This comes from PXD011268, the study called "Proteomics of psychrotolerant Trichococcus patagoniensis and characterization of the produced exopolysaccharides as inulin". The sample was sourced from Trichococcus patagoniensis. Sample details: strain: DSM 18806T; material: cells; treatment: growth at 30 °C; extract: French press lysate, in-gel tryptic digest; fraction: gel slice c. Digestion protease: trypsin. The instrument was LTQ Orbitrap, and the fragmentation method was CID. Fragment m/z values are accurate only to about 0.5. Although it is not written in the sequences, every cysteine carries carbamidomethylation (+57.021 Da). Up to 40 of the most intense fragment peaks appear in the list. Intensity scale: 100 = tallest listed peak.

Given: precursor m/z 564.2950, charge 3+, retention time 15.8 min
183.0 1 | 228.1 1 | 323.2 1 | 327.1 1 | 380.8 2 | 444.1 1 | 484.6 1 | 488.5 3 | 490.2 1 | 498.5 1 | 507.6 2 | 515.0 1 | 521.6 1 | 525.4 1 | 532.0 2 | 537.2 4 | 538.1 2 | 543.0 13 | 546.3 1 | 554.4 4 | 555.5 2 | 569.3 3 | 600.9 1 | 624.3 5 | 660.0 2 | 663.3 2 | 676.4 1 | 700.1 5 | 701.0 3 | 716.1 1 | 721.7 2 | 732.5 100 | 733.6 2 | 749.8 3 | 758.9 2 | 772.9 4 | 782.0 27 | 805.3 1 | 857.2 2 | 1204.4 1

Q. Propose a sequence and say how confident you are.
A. KVPNDSSEKM(+15.99)DALLK (99%)

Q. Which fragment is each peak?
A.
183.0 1 unassigned | 228.1 1 unassigned | 323.2 1 unassigned | 327.1 1 unassigned | 380.8 2 unassigned | 444.1 1 unassigned | 484.6 1 unassigned | 488.5 3 unassigned | 490.2 1 unassigned | 498.5 1 unassigned | 507.6 2 unassigned | 515.0 1 unassigned | 521.6 1 unassigned | 525.4 1 unassigned | 532.0 2 unassigned | 537.2 4 b5-NH3 | 538.1 2 unassigned | 543.0 13 unassigned | 546.3 1 unassigned | 554.4 4 b5 | 555.5 2 unassigned | 569.3 3 y10^2 | 600.9 1 unassigned | 624.3 5 unassigned | 660.0 2 unassigned | 663.3 2 unassigned | 676.4 1 unassigned | 700.1 5 unassigned | 701.0 3 unassigned | 716.1 1 unassigned | 721.7 2 unassigned | 732.5 100 y13^2 | 733.6 2 unassigned | 749.8 3 unassigned | 758.9 2 unassigned | 772.9 4 unassigned | 782.0 27 y14^2 | 805.3 1 unassigned | 857.2 2 unassigned | 1204.4 1 unassigned